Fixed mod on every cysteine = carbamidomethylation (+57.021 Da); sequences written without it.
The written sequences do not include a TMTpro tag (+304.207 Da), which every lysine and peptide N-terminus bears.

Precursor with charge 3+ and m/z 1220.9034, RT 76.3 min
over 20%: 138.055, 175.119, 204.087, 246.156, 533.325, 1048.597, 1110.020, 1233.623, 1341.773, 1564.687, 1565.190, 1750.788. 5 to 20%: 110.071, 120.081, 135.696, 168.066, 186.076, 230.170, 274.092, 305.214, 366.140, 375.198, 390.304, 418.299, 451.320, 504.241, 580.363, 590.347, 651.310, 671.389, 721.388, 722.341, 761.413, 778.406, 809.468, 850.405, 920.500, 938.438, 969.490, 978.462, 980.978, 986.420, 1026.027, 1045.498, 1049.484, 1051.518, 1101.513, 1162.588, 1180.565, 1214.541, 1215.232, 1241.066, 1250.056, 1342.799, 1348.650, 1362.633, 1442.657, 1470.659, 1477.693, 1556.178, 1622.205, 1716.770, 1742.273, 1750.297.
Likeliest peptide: LDGMGCLEFDEERAQQEDALAQQAFEEAR - high, 99%
Mods: only the fixed ones
Elemental formula: C147[13C]7H239N41[15N]2O56S2
Monoisotopic mass: 3659.6793 Da
Mass error: +2.5 ppm
Backbone bonds with an ion: 23 of 28
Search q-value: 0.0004
Precursor neutral mass: 3659.688 Da
Interpreted peaks:
120.081	immonium F
175.119	y1
246.156	y2
305.214	cleaved tag
375.198	y3
390.304	a1
418.299	b1
504.241	y4
533.325	b2
590.347	b3
651.310	y5
721.388	b4
722.341	y6
778.406	b5
850.405	y7
938.438	b6
978.462	y8
980.978	y17^2
1045.498	y18^2
1051.518	b7
1101.513	y19-NH3^2
1110.020	y19^2
1162.588	y10
1180.565	b8
1214.541	b18^2
1215.232	precursor-NH3^3
1233.623	y11
1241.066	y21^2
1250.056	b19^2
1348.650	y12
1442.657	b10
1470.659	y25^2
1477.693	y13
1556.178	y27-NH3^2
1564.687	y27^2
1565.190	y27^2 iso1
1622.205	y28^2
1716.770	y15-NH3

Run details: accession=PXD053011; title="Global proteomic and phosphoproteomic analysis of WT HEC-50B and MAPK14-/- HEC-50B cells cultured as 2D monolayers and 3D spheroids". Sample source (organism): Homo sapiens. Experimental condition: strain: HEC-50B; material: cells; time: 12 days culture; extract: phosphopeptides (Fe-NTA enrichment); mixed conditions: wild type and MAPK14 knockout, 2D monolayer and 3D spheroid; fraction: 2. The peptides result from digestion with trypsin. The peptide ions were fragmented by HCD; the mass spectrometer was Orbitrap Exploris 480.